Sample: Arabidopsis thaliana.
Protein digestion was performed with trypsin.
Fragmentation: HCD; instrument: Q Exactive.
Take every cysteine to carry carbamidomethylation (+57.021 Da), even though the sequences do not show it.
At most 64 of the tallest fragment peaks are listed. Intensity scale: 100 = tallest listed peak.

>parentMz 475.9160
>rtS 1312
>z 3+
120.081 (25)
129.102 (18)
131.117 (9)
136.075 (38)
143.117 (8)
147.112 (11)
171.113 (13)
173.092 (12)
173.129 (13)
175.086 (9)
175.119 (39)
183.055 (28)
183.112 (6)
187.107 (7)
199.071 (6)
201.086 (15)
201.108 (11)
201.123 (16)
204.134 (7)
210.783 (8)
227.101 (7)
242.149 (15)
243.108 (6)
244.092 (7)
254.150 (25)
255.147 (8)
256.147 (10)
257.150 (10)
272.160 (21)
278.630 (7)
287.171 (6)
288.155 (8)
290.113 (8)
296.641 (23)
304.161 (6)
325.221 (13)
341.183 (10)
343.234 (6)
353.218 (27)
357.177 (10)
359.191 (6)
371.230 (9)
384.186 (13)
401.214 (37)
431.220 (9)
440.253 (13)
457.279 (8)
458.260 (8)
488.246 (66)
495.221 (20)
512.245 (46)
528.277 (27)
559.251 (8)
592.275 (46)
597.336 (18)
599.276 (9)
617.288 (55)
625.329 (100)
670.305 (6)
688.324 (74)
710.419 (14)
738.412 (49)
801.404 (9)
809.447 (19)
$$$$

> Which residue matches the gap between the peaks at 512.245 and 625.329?
Gap: 113.084 | Match: leucine or isoleucine (L/I) | Residue mass: 113.084

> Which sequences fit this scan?
ERPELLAESPER (98%)

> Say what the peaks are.
173.092  int. AE-CO
175.119  y1
201.086  int. AE
201.108  y3^2+
227.101  int. PE
304.161  y2
384.186  y3-NH3
401.214  y3
488.246  y4
495.221  b4-NH3
512.245  b4
597.336  a5
599.276  y5-H2O
617.288  y5
625.329  b5
688.324  y6
710.419  a6
738.412  b6
801.404  y7
809.447  b7

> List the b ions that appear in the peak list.
b4, b5, b6 and b7.